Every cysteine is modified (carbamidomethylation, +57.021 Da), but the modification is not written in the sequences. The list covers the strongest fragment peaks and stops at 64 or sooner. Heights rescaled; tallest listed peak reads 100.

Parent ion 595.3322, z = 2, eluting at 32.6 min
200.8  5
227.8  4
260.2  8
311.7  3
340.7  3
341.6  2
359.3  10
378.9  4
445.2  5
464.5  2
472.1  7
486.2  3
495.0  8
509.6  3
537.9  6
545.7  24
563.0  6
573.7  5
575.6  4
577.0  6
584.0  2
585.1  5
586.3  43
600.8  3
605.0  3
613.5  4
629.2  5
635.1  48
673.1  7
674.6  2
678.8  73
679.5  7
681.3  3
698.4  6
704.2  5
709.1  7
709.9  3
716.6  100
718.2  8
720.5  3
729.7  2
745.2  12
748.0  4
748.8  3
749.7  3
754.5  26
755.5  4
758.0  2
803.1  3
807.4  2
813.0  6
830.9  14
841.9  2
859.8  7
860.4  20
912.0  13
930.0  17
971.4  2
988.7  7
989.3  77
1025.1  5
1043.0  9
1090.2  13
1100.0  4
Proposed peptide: VTEDCILVLK
Conf.: 0.99
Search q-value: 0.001; Organism: Trichococcus patagoniensis; Order taken from the database: L9-K10
Peaks accounted for: 200.8 [b2] | 359.3 [y3] | 445.2 [b4] | 472.1 [y4] | 495.0 [y8++] | 545.7 [y9++] | 586.3 [prec-H2O++] | 605.0 [b5] | 718.2 [b6] | 745.2 [y6] | 860.4 [y7] | 930.0 [b8] | 971.4 [y8-H2O] | 989.3 [y8] | 1090.2 [y9]

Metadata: Sample source (organism): Trichococcus patagoniensis. The sample: strain: DSM 18806T; material: cells; treatment: growth at 0 °C; extract: French press lysate, in-gel tryptic digest; fraction: gel slice b. Peptides were generated by digestion with trypsin. Instrument: LTQ Orbitrap, CID. Low-resolution MS/MS; allow 0.5 m/z on fragment masses.